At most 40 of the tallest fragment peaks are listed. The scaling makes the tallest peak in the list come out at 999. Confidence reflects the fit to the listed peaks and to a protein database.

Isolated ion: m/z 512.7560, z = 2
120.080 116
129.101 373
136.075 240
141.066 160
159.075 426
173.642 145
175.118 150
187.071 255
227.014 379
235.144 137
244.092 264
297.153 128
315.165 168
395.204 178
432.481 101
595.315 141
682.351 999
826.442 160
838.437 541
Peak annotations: 682.351: y6, 838.437: y8, 159.075: a2, 244.092: b3, 187.071: b2, 136.075: immonium Y, 395.204: y3, 175.118: y1, 595.315: y5
Interpretation: GEGVSTVGYR
Assignment confidence: 99%
Competing matches: none
Formula: C43H69N13O16
Calculated mass: 1023.4985 Da
Matched intensity: 63%
Protein: Thyroid transcription factor 1-associated protein 26 (CCDC59, Q9P031)
Location: 19-28
Species: Homo sapiens

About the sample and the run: The specimen is from Homo sapiens. Experimental condition: treatment: bait: KAT6A-TIF2 fusion. Digestion of the proteins employed trypsin. Fragmentation: HCD; instrument: Orbitrap Exploris 480.